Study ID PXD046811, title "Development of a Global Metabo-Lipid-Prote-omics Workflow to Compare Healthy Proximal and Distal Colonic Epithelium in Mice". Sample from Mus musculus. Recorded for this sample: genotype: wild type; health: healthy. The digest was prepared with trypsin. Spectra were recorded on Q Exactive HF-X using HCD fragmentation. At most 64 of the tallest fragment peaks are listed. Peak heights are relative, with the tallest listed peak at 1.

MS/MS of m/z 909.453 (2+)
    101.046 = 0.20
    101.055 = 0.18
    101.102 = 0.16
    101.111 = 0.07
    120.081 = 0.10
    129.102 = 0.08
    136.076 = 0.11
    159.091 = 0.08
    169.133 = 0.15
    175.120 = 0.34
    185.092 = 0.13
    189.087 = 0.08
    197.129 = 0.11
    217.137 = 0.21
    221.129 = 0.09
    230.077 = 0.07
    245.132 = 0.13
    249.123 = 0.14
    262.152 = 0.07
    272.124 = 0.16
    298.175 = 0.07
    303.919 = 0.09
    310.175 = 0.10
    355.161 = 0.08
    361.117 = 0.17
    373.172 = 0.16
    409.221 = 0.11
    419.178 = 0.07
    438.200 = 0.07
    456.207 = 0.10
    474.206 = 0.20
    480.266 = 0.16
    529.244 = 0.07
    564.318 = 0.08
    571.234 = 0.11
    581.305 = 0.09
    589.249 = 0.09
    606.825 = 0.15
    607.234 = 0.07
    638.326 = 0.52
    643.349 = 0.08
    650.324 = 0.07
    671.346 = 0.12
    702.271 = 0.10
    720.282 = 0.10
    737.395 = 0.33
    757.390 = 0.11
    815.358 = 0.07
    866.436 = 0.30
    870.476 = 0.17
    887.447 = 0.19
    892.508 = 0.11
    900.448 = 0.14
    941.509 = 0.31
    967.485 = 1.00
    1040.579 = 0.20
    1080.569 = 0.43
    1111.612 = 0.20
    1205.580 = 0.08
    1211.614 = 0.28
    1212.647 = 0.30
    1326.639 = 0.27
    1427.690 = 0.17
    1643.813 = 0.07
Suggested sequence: LMNDMTAVALNYGIYK via the M+1 peak
Est. probability: 90%
Modified residues: none
Backbone bonds with an ion: 10 of 15
Observed mass: 1816.891 Da (M+1 peak)
Annotated peaks: y1-H2O at 129.102; imm Y at 136.076; a2 at 217.137; b2 at 245.132; y2 at 310.175; MND internal at 361.117; b4 at 474.206; y11++ at 606.825; y5 at 643.349; y6 at 757.390; y7 at 870.476; precursor-NH3++ at 900.448; y8 at 941.509; y9 at 1040.579; y10 at 1111.612; y11 at 1212.647